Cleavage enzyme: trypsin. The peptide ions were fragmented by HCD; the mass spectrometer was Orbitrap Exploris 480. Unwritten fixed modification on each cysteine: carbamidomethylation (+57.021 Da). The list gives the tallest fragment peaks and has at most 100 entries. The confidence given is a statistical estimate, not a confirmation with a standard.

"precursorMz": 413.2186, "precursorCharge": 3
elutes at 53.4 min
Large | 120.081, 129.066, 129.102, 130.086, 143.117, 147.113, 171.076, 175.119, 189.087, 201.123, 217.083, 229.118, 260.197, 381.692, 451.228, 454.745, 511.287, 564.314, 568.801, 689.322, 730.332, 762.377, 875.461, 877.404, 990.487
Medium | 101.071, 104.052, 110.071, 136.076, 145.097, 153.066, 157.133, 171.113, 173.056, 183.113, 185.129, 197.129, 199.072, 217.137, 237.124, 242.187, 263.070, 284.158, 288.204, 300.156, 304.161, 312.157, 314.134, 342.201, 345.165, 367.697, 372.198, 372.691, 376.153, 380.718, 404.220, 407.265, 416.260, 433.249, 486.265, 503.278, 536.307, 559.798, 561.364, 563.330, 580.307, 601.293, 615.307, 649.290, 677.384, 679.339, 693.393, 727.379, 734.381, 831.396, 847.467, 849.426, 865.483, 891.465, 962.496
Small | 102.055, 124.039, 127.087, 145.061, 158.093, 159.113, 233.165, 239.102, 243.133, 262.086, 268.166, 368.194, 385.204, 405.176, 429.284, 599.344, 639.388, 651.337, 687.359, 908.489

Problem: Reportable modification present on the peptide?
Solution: No modifications to list.

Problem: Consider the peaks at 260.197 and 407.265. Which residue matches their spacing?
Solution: Taking the difference yields 147.068, in agreement with phenylalanine (F), residue mass 147.068.

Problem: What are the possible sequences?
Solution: TDLTRDEFLK
P(correct): 95%

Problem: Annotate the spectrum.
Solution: y(1) +K (147.113), y(2) +L (260.197), y(3) +F (407.265), y(4) +E (536.307), y(5) +D (651.337), y(6)^2 +R (404.220), y(7) +T (908.489), y(7)^2 (454.745), y(8)^2 +L (511.287), y(9)^2 +D (568.801), b(2) +TD (217.083), y(1)-18 (129.102), y(1)-17 (130.086), y(2)-18 (242.187), y(7)-17 (891.465), y(9)-18^2 (559.798), b(2)-18 (199.072), b(3)-18 (312.157), a(2) (189.087), internal-DLTR (486.265), imm(E) (102.055), imm(F) (120.081)

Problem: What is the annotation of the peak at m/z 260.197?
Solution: The identity of the m/z 260.197 peak is y(2): the last 2 residues (LK), charge 1+.

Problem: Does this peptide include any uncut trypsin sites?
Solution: 1 missed: after R5.

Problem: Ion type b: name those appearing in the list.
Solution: b2.